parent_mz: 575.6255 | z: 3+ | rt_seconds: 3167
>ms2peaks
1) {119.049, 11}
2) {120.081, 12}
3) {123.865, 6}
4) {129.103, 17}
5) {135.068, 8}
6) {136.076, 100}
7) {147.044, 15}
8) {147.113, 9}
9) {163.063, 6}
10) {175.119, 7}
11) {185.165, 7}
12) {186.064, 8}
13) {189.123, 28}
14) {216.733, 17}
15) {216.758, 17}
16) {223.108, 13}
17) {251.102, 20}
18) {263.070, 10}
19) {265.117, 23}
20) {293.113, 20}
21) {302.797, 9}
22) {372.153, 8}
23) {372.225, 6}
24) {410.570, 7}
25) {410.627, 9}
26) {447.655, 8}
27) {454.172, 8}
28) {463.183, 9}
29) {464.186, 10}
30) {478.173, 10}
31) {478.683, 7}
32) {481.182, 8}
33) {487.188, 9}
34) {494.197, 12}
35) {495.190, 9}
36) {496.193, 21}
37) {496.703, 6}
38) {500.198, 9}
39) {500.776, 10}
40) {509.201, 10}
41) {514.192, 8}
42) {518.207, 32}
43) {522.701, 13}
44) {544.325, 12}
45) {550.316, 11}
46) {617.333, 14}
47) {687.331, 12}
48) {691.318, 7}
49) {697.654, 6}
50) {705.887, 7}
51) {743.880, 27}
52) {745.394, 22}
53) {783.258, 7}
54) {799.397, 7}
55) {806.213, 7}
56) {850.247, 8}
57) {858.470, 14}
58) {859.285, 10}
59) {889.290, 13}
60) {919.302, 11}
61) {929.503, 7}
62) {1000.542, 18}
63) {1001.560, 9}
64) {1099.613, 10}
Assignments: y1+ +R (175.119), y5+ (617.333), y6+ +Q (745.394), y7+ +I (858.470), y8+ +A (929.503), y9+ +A (1000.542), y9++ (500.776), y10+ +V (1099.613), y10++ (550.316), b2+ +YS (251.102), a2+ (223.108), internal SDM[Oxidation]I (463.183), Imm-Y (136.076)
Suggested sequence: YSDM[Oxidation]IVAAIQAEKNR
Conf.: near certain
PTMs: oxidation on M4
Chemical formula: C73H121N21O25S
Observed mass: 1723.855 Da

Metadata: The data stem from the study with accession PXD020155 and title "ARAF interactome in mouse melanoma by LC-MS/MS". The sample was obtained from Mus musculus. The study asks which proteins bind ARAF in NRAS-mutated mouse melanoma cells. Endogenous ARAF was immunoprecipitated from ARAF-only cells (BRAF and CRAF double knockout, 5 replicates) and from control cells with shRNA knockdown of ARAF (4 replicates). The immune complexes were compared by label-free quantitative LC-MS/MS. Proteolytic enzyme: trypsin. Instrument used: Q Exactive HF-X. Fragmentation used: HCD.